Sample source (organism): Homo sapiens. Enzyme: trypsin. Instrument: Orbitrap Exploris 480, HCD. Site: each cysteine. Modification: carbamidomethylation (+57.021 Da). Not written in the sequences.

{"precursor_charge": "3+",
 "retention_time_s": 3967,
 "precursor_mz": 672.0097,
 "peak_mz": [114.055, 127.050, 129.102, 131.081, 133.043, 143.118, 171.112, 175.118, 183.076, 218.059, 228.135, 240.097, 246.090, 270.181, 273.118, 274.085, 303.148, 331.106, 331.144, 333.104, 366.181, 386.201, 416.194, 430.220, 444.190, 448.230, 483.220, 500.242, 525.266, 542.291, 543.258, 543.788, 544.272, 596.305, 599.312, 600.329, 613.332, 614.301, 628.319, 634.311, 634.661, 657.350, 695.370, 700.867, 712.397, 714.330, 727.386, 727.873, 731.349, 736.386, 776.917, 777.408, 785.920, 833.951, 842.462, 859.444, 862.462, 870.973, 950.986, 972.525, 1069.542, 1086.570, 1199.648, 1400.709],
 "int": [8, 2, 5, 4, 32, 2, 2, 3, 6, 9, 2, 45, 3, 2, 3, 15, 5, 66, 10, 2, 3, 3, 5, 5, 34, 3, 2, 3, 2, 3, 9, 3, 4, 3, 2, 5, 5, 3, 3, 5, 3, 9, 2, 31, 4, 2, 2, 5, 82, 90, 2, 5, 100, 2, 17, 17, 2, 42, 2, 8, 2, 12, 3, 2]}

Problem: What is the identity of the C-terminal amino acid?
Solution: Arginine, written R.

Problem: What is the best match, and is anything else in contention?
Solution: (ac)-ACGLVASNLNLKPGECLR
Certainty: 99%

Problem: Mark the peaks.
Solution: 114.055 = b_1 | 133.043 = immonium C(cam) | 143.118 = internal-GL-CO | 171.112 = internal-GL | 175.118 = y_1 | 218.059 = internal-CG | 228.135 = internal-NL | 246.090 = a_2 | 270.181 = internal-GLV | 273.118 = internal-ASN | 274.085 = b_2 | 331.106 = b_3 | 331.144 = internal-CGL | 366.181 = y_6^2 | 386.201 = internal-ASNL | 416.194 = a_4 | 430.220 = y_3-H2O | 444.190 = b_4 | 448.230 = y_3 | 543.258 = b_5 | 543.788 = y_9^2 | 600.329 = y_10^2 | 614.301 = b_6 | 657.350 = y_11^2 | 700.867 = y_12^2 | 727.386 = y_13-H2O^2 | 727.873 = y_13-NH3^2 | 731.349 = y_6 | 736.386 = y_13^2 | 776.917 = y_14-H2O^2 | 777.408 = y_14-NH3^2 | 785.920 = y_14^2 | 833.951 = y_15-NH3^2 | 842.462 = y_15^2 | 859.444 = y_7 | 862.462 = y_16-NH3^2 | 870.973 = y_16^2 | 950.986 = y_17^2 | 972.525 = y_8 | 1069.542 = y_9-NH3 | 1086.570 = y_9 | 1199.648 = y_10

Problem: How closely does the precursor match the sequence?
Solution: The computed m/z is 672.0118; the error is therefore -3.1 ppm.

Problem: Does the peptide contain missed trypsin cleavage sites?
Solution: Zero.

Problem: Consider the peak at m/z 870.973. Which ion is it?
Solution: The signal at m/z 870.973 corresponds to y_16^2, namely the last 16 residues (GLVASNLNLKPGECLR), charge 2+.

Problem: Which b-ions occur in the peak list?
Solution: b1, b2, b3, b4, b5 and b6.